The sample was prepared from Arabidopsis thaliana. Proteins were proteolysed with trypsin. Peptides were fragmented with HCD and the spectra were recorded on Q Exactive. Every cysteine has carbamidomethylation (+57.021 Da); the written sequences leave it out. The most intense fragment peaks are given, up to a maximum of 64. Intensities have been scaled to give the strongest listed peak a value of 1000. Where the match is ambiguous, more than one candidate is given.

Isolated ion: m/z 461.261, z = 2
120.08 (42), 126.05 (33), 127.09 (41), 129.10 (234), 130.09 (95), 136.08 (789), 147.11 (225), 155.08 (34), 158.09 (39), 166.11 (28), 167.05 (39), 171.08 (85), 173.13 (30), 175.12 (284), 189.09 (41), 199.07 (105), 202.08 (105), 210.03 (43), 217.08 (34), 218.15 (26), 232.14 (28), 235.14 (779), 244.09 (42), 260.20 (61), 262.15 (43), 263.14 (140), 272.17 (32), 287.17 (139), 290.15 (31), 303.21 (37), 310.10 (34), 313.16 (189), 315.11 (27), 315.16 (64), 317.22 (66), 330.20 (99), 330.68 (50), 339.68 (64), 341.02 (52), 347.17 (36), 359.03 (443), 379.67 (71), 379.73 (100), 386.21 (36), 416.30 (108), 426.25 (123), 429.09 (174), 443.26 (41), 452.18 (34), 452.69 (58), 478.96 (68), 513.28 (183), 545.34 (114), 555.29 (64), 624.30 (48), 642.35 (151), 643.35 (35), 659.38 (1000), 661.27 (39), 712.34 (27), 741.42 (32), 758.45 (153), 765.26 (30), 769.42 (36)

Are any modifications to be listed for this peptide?
Modifications to report: none.

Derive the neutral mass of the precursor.
Take the m/z, subtract 1.00728, multiply what remains by 2, and you get 920.507 Da.

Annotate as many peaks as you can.
136.08 imm(Y); 158.09 y1-17; 175.12 y1; 235.14 a2; 244.09 int(NE); 263.14 b2; 303.21 y2; 330.20 y5(2+); 379.73 y6(2+); 416.30 y3; 545.34 y4; 642.35 y5-17; 659.38 y5; 741.42 y6-17; 758.45 y6

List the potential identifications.
YVNEIKR (99%)

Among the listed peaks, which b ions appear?
b2.

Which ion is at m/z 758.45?
Assignment for m/z 758.45: y6, i.e. the last 6 residues (VNEIKR), charge 1+.

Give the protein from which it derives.
Ycf3-interacting protein 1, chloroplastic (Y3IP1, Q9LU01), residues 109 to 115 (other genes whose proteins hold it: 1).